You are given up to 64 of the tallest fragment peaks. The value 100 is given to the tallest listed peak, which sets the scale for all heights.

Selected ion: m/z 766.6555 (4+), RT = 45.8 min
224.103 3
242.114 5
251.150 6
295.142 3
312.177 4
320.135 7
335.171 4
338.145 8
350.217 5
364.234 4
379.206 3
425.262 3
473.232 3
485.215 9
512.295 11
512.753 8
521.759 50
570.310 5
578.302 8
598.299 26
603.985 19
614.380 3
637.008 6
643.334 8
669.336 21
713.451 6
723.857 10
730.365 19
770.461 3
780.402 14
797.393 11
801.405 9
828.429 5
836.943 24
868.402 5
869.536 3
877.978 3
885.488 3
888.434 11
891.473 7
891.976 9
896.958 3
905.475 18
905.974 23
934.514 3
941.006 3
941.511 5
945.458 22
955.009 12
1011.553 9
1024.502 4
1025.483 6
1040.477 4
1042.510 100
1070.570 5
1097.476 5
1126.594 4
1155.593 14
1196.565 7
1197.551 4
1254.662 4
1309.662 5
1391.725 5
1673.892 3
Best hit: HAEFLAQQDGVIHLLHVLPGSASMSLHR
Reliability: 0.99
Elemental formula: C136H215N41O38S
Explained intensity: 88%
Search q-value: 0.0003
Stretches of unproven order: H1-E3, Q8-D9, G10-V11, H27-R28
Labelled peaks: int(PGS-18) (224.103), int(PGS) (242.114), int(IH) (251.150), y2 (312.177), b3-18 (320.135), b6^2+ (335.171), b3 (338.145), int(VIH) (350.217), int(IHL) (364.234), y3 (425.262), y9^2+ (473.232), b4 (485.215), y4 (512.295), y10-18^2+ (512.753), y10^2+ (521.759), y11^2+ (578.302), b5 (598.299), b16^3+ (603.985), b17^3+ (637.008), y5 (643.334), b6 (669.336), b13^2+ (723.857), y6 (730.365), b14^2+ (780.402), b7 (797.393), y7 (801.405), b15-17^2+ (828.429), b15^2+ (836.943), y16^2+ (877.978), y8 (888.434), b16-17^2+ (896.958), b16^2+ (905.475), b16^2+ 13C (905.974), y17^2+ (934.514), y9 (945.458), b17^2+ (955.009), b18^2+ (1011.553), y10-18 (1024.502), y10-17 (1025.483), b9 (1040.477), y10 (1042.510), y11 (1155.593), b11 (1196.565), y12 (1254.662), b12 (1309.662), y13 (1391.725)

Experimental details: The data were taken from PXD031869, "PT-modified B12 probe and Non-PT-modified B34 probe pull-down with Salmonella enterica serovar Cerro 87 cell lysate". The biological material was derived from Salmonella enterica subsp. enterica serovar Cerro. The proteins were cleaved with trypsin. What were the spectra measured on? Q Exactive.